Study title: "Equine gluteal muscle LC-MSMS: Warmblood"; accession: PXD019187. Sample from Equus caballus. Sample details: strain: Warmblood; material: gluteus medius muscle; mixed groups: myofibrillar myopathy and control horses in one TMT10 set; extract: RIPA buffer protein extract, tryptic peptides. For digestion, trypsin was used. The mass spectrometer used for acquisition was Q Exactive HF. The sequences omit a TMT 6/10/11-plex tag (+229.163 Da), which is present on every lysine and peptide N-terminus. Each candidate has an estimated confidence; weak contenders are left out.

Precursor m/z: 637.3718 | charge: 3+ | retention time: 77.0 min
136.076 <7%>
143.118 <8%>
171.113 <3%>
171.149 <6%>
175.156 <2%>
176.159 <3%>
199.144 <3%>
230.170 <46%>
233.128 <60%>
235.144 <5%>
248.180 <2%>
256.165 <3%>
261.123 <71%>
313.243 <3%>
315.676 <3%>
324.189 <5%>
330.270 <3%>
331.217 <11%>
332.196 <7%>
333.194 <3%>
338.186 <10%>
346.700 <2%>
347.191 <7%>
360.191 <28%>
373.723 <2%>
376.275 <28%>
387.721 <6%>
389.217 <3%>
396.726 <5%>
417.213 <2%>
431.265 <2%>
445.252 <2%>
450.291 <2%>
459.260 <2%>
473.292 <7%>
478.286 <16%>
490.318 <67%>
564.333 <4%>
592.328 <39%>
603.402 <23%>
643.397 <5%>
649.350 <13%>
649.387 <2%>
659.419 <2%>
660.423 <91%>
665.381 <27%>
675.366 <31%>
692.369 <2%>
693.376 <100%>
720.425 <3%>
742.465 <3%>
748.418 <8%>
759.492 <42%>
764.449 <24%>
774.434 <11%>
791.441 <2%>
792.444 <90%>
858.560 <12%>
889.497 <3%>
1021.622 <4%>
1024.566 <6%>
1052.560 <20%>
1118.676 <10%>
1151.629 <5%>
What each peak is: 376.275 = y1 | 490.318 = y2 | 603.402 = y3 | 660.423 = y4 | 759.492 = y5 | 858.560 = y6 | 1021.622 = y7 | 1118.676 = y8 | 331.217 = b1 | 478.286 = b2 | 592.328 = b3 | 693.376 = b4 | 792.444 = b5 | 889.497 = b6 | 1052.560 = b7 | 1151.629 = b8 | 473.292 = y2-NH3 | 643.397 = y4-NH3 | 742.465 = y5-NH3 | 675.366 = b4-H2O | 774.434 = b5-H2O | 450.291 = a2 | 564.333 = a3 | 665.381 = a4 | 764.449 = a5 | 1024.566 = a7 | 143.118 = internal GL-CO | 171.113 = internal GL | 171.149 = internal VV-CO | 199.144 = internal VV | 233.128 = internal PY-CO | 256.165 = internal VVG | 261.123 = internal PY | 360.191 = internal VPY | 459.260 = internal VPYV | 136.076 = imm(Y) | 230.170 = tag ion
Putative IDs: {"TFNTVPYVVGLNK": "99%"}
Modified residues: only the fixed ones | Calculated monoisotopic mass: 1909.1079 Da | Precursor mass error: -7.5 ppm | Share of listed intensity explained: 89% | Bond coverage: 12 of 12 | Species: Equus caballus | Measured neutral mass: 1909.094 Da | Residues the ladder does not order: none